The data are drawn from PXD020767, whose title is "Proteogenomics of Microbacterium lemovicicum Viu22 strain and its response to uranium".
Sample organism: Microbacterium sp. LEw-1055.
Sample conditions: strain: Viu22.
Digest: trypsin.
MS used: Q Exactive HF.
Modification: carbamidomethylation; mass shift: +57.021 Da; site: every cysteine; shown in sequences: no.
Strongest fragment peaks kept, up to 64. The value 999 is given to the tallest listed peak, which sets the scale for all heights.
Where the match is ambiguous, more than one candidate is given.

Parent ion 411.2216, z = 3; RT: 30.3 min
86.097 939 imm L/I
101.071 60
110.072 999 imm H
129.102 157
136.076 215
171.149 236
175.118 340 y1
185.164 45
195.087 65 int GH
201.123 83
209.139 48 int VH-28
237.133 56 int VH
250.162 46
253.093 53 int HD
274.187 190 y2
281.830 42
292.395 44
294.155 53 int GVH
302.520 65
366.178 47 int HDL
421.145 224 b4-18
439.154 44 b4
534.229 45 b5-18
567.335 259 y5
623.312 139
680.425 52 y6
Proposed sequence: EGHDLIGVHVR
How sure: very high, 99%
Calculated monoisotopic mass: 1230.6469 Da; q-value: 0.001; Order taken from the database: E1-D4, G7-H9